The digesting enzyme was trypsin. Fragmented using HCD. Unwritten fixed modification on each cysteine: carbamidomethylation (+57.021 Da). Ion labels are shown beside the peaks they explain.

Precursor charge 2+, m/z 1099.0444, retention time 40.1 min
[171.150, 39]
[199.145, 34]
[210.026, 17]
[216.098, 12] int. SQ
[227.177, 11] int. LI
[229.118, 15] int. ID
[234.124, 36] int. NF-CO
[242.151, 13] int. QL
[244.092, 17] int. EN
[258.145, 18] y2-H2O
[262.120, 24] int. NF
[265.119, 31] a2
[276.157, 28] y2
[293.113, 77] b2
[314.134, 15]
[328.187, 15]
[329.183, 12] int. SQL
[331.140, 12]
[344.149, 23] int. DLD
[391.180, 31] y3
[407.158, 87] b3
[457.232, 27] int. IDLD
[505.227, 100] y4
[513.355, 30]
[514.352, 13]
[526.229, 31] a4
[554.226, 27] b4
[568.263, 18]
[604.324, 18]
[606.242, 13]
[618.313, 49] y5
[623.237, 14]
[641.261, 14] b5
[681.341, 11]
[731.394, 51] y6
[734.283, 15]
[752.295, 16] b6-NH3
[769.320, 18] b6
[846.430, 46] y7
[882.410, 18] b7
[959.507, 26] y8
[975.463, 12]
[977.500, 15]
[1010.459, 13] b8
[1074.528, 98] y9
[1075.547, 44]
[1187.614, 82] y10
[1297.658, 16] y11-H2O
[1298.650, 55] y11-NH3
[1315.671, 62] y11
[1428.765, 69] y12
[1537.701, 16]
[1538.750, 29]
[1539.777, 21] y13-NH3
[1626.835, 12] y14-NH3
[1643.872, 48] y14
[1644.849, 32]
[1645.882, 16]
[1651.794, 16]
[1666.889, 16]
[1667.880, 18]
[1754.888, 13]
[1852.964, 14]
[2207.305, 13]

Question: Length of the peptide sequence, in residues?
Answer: It contains 18 residues.

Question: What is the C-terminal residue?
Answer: Lysine [K].

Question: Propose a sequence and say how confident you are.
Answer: YENFSQLQIDLDLINDEK
Confidence: 0.99

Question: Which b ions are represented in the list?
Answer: b2, b3, b4, b5, b6, b7 and b8.